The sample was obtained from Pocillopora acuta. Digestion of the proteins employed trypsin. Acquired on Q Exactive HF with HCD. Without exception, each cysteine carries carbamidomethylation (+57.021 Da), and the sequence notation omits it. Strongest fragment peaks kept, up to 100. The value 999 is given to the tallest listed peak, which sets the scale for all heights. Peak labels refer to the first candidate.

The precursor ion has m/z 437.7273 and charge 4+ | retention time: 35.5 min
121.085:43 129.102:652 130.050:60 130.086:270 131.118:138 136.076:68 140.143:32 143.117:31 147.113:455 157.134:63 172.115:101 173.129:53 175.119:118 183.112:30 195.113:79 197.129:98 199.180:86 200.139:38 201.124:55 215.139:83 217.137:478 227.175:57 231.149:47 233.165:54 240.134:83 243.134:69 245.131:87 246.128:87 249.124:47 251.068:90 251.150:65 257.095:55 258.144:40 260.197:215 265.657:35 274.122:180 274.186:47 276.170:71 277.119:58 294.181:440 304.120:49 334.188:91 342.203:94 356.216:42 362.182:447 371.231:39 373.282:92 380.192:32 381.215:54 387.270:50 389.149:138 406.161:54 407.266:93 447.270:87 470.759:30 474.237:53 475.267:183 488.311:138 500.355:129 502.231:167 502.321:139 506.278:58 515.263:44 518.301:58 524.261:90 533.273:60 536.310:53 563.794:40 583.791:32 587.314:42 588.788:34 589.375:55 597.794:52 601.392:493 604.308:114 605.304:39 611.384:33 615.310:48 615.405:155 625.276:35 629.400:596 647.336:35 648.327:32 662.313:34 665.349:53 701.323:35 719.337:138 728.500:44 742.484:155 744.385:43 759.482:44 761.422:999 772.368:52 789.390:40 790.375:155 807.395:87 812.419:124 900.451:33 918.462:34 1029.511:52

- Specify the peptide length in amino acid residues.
  14 residues.

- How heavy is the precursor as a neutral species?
  Taking the proton mass 1.00728 off the m/z and then multiplying by 4 gives 1746.880 Da.

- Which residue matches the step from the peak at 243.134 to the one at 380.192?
  Gap of 137.058 observed, consistent with residue mass 137.059 for histidine (H).

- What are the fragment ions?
  129.102 y1-H2O, 147.113 y1, 362.182 b3-H2O, 294.181 y2, 130.086 y1-NH3, 475.267 b4-H2O, 790.375 b7-H2O, 719.337 b6-H2O, 812.419 y6, 604.308 b5-H2O, 407.266 y3, 215.139 a2, 276.170 y2-H2O, 243.134 b2, 533.273 b9-H2O++, 506.278 y8++, 518.301 y4-H2O, 406.161 int. FEE, 665.349 y5, 536.310 y4, 597.794 b10-H2O++, 744.385 y12-H2O++, 563.794 y9++, 647.336 y5-H2O, 918.462 b8-H2O, 662.313 b11-H2O++, 380.192 b3, 648.327 y5-NH3, 470.759 y7++

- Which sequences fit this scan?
  ELHLEDAKFEEIFK
Reliability: 99%
Other candidates: none in contention
Likely also present: MIELLVR/2 at m/z 437.27, with 175.119 y1, 245.131 b2, 274.186 y2, 387.270 y3, 500.355 y4, 629.400 y5, 742.484 y6